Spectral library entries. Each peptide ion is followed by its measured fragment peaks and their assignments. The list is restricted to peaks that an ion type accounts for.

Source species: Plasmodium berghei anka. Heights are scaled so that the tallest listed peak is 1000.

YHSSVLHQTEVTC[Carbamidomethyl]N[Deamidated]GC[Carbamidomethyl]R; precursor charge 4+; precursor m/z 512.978
173.128 = 61 <int(VT-CO)>
175.119 = 98 <y1>
183.113 = 36 <int(VT-H2O)>
201.123 = 35 <int(VT)>
225.098 = 24 <int(HS)>
262.086 = 40 <int(TC[Carbamidomethyl])>
273.135 = 83 <a2>
301.130 = 431 <b2>
334.118 = 182 <y5²⁺>
335.149 = 49 <y2>
384.642 = 39 <y6²⁺>
388.161 = 45 <b3>
392.171 = 388 <y3>
412.707 = 30 <b7²⁺>
461.563 = 56 <b12³⁺>
476.736 = 71 <b8²⁺>
489.187 = 23 <y4-H2O>
490.172 = 85 <y4-NH3>
507.198 = 1000 <y4>
508.727 = 45 <precursor-NH3⁴⁺>
518.254 = 97 <b9-H2O²⁺>
527.259 = 128 <b9²⁺>
556.256 = 38 <b5-H2O>
574.264 = 106 <b5>
582.775 = 338 <b10-H2O²⁺>
591.780 = 825 <b10²⁺>
632.309 = 73 <b11-H2O²⁺>
641.314 = 226 <b11²⁺>
650.203 = 61 <y5-NH3>
667.228 = 681 <y5>
669.340 = 31 <b6-H2O>
682.833 = 181 <b12-H2O²⁺>
687.346 = 76 <b6>
691.838 = 36 <b12²⁺>
768.276 = 133 <y6>
824.404 = 70 <b7>
952.466 = 38 <b8>
1182.560 = 51 <b10>
Conf.: high, 99%

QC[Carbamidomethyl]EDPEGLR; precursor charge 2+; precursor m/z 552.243
175.119 = 182 <y1>
272.070 = 232 <b2-NH3>
286.164 = 121 <y5²⁺>
345.225 = 147 <y3>
400.130 = 66 <b3-H2O>
515.155 = 153 <b4-H2O>
543.238 = 760 <precursor-H2O²⁺>
571.320 = 1000 <y5>
686.348 = 146 <y6>
798.275 = 63 <b7-H2O>
815.388 = 223 <y7>
975.422 = 52 <y8>
Conf.: high, 99%